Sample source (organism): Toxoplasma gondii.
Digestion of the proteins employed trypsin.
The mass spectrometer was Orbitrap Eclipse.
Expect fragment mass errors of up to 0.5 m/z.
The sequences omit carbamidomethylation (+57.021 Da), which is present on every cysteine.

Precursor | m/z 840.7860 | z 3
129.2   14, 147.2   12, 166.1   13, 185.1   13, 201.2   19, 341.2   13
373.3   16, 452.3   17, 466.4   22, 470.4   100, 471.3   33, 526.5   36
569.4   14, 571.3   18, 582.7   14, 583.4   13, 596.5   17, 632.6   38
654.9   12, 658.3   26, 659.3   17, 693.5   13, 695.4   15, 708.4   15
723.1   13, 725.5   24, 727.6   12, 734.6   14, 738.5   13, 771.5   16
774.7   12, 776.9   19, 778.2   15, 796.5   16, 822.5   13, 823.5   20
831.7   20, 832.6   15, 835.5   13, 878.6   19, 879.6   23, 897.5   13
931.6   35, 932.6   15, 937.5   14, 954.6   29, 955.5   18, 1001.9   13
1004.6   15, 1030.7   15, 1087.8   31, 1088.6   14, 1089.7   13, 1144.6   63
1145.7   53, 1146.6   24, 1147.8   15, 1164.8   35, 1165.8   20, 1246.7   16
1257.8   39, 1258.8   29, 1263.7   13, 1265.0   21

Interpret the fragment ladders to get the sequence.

For precursor m/z 840.7860 and charge 3+: neutral mass 2519.336 Da.

Starting from water plus a proton (19.018), the y series reads from the C-terminus:
y1 147.2: +128.2 = K/Q
y3 373.3: +226.1 = a gap, perhaps E + P, or L/I + L/I
y4 470.4: +97.1 = P
y5 571.3: +100.9 = T
y6 658.3: +87.0 = S
y7 771.5: +113.2 = L/I
y8 931.6: +160.1 = C(+57.02)
y9 1030.7: +99.1 = V
y10 1087.8: +57.1 = G
y11 1144.6: +56.8 = G
y12 1257.8: +113.2 = L/I
From the final y ion to the whole peptide (MH+): 1262.5 = residues not identified by this step

b ladder, starting at 1.007 for a proton, read from the N-terminus:
b2 201.2: +200.2 = a gap, perhaps A + E, or L/I + S, or T + V
b ion 596.5: +395.3 = residues not identified by this step
b ion 725.5: +129.0 = E
b ion 796.5: +71.0 = A
b ion 897.5: +101.0 = T
b ion 954.6: +57.1 = G
b ion 1164.8: +210.2 = a gap, perhaps L/I + P
b ion 1263.7: +98.9 = V

That gives (200.2 Da)(395.3 Da)EATG(210.2 Da)VLGGVCLSTP(226.1 Da)(K/Q); these steps do not settle the rest. Mass does not tell L from I, so L stands for either.

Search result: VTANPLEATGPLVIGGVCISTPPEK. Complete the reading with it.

VT weighs 200.116, for the gap of 200.2.
ANPL weighs 395.217, for the gap of 395.3.
PL weighs 210.137, for the gap of 210.2.
PE weighs 226.095, for the gap of 226.1.
The peptide's calculated mass is 2519.331 Da.

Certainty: 99%
Identified fragments:
147.2 → y1
373.3 → y3
470.4 → y4
571.3 → y5
658.3 → y6
771.5 → y7
931.6 → y8
1030.7 → y9
1087.8 → y10
1144.6 → y11
1257.8 → y12
201.2 → b2
596.5 → b6
725.5 → b7
796.5 → b8
897.5 → b9
954.6 → b10
526.5 → b11++
1164.8 → b12
1263.7 → b13
632.6 → b13++
129.2 → y1-H2O
452.3 → y4-H2O
879.6 → b9-H2O
466.4 → y8++ or b5-NH3
708.4 → b7-NH3 or b15-H2O++
471.3 → y4 isotope
932.6 → y8 isotope
955.5 → b10 isotope
1088.6 → y10 isotope
1145.7 → y11 isotope
1165.8 → b12 isotope
1258.8 → y12 isotope